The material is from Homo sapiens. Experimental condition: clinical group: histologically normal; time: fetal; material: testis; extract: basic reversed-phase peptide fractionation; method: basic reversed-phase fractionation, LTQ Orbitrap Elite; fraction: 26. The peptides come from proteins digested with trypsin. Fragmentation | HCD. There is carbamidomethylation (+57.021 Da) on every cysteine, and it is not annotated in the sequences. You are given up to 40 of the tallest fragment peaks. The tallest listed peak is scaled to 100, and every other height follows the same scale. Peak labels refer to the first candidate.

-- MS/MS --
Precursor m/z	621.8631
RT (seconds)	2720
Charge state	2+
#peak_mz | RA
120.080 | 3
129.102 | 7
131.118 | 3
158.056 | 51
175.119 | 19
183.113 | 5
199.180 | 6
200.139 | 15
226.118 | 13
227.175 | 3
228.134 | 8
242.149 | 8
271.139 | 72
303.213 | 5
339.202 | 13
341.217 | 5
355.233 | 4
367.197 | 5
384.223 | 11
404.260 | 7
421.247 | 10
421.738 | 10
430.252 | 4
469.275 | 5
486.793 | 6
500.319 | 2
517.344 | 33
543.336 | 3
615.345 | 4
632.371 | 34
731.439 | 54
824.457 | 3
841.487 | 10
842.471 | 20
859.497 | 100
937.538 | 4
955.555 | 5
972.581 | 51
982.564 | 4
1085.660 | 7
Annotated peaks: 175.12 is y1 +R | 303.21 is y2 +K | 404.26 is y3 +T | 517.34 is y4 +L | 632.37 is y5 +D | 731.44 is y6 +V | 859.50 is y7 +Q | 430.25 is y7++ | 972.58 is y8 +L | 486.79 is y8++ | 1085.66 is y9 +L | 543.34 is y9++ | 158.06 is b1 +(carb)-N | 271.14 is b2 +L | 384.22 is b3 +L | 500.32 is y4-NH3 | 615.35 is y5-NH3 | 841.49 is y7-H2O | 842.47 is y7-NH3 | 421.25 is y7-H2O++ | 421.74 is y7-NH3++ | 955.56 is y8-NH3 | 367.20 is b3-NH3 | 199.18 is int. LL-CO | 200.14 is int. QV-CO | 227.18 is int. LL | 228.13 is int. QV | 242.15 is int. LQ | 341.22 is int. LQV | 355.23 is int. LLQ
Shortlist:
- (carb)-NLLQVDLTKR	0.99
Molecular formula: C53H95N17O17; Error: +2.0 ppm; Intensity explained: 91%; Measured neutral mass: 1241.712 Da; Residues the ladder does not order: none